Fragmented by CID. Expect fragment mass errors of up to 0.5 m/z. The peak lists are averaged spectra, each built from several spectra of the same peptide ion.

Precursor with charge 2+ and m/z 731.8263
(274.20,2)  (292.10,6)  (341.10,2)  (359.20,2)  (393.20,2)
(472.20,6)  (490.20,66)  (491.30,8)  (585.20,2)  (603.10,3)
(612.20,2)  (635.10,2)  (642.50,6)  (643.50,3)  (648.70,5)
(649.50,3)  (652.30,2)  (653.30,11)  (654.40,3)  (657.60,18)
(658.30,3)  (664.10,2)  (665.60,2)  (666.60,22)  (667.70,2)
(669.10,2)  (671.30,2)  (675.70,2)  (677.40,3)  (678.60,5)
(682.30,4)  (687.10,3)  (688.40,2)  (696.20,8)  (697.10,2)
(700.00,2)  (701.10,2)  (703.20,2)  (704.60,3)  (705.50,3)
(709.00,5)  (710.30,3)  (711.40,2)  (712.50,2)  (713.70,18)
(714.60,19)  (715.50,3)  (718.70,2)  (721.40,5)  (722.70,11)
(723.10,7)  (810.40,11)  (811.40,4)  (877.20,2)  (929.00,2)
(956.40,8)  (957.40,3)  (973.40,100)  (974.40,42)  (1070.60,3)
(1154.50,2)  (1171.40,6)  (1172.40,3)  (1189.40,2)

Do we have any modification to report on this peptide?
Yes. Modification list: carbamidomethylation on C1 and carbamidomethylation on C11.

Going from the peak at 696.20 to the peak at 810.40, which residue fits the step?
The gap comes to 114.20. The residue that fits is asparagine (N), residue mass 114.04.

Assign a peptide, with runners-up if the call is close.
C[+57.0215]IDGHINYPTC[+57.0215]L
Estimated confidence: very high, 99%
Also possible: none found

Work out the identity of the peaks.
292.10,y2
393.20,y3
472.20,y4-H2O
490.20,y4
491.30,y4 isotope
653.30,y5
654.40,y5 isotope
666.60,b11++
696.20,b6
697.10,b6 isotope
722.70,parent-H2O++
810.40,b7
811.40,b7 isotope
956.40,b8-NH3
957.40,b8-NH3 isotope
973.40,b8
974.40,b8 isotope
1154.50,b10-NH3